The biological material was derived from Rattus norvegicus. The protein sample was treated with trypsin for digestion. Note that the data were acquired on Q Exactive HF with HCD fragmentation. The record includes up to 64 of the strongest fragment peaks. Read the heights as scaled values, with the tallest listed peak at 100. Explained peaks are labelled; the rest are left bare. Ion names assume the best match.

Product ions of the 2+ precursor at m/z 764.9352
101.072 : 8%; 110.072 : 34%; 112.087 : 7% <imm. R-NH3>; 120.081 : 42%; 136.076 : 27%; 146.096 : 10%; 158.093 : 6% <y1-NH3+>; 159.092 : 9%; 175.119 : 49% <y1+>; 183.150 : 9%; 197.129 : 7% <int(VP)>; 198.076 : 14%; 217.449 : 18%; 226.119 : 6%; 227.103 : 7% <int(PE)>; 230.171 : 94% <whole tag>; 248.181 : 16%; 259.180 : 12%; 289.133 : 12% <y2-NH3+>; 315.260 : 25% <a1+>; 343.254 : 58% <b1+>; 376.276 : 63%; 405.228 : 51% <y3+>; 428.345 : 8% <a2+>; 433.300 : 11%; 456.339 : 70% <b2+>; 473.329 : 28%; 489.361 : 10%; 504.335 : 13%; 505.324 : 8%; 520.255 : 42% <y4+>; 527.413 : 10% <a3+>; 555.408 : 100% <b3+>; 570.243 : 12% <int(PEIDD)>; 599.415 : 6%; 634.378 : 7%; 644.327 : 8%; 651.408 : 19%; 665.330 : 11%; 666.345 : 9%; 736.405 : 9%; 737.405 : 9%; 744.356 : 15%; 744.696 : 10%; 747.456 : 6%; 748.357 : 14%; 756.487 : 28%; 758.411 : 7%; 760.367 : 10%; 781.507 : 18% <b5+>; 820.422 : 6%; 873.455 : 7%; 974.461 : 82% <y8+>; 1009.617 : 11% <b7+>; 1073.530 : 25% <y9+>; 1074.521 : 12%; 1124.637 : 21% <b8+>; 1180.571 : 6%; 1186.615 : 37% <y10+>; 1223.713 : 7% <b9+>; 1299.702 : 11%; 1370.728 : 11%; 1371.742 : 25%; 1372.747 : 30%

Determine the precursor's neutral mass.
1527.856 Da, where the mass equals 2 times (m/z − 1.00728).

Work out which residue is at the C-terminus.
Arginine (R)

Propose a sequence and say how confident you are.
(+229.16)-LLVPEIDDVMR
Chance of being right: 0.99
Could also be: none in contention